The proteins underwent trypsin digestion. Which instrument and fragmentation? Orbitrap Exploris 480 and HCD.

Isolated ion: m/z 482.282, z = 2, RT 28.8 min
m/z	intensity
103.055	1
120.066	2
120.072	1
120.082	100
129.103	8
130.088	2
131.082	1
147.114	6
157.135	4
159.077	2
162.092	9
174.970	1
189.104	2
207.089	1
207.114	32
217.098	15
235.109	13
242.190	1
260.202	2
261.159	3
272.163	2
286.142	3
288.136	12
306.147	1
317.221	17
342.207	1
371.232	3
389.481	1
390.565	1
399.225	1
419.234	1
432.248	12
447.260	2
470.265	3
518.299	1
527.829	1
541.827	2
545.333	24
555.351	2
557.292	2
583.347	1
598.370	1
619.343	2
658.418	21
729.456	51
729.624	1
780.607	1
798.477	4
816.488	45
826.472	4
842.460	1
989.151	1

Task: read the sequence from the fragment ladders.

Given a precursor m/z of 482.282 and a charge of 2+, the neutral mass equals 962.549 Da.

y series from the C-terminal end, starting value H2O + H+ (19.018):
y1 147.114: +128.096 = K
y2 260.202: +113.088 = L/I
y3 317.221: +57.019 = G
y4 432.248: +115.027 = D
y5 545.333: +113.085 = L/I
y6 658.418: +113.085 = L/I
y7 729.456: +71.038 = A
y8 816.488: +87.032 = S
Beyond the last y ion, up to the whole peptide (MH+): 147.07 = F

We read the b series from the N-terminus, starting from a proton (1.007):
b2 235.109: +234.102 = possibly A + Y, or F + S, or H + P (order not shown)
b3 306.147: +71.038 = A
b4 419.234: +113.087 = L/I

Record: peptide FSAILDGLK, matched; mass 962.544 Da, calculated. Caveat: nothing in these steps tells L from I.

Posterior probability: 0.99
Matched peaks:
147.11  y1
260.20  y2
317.22  y3
432.25  y4
545.33  y5
658.42  y6
729.46  y7
816.49  y8
235.11  b2
306.15  b3
419.23  b4
129.10  y1-H2O
130.09  y1-NH3
242.19  y2-H2O
798.48  y8-H2O
217.10  b2-H2O
288.14  b3-H2O
207.11  a2
131.08  int. SA-CO
159.08  int. SA
272.16  int. SAI
286.14  int. LDG
342.21  int. ILD
399.23  int. ILDG
120.08  immonium F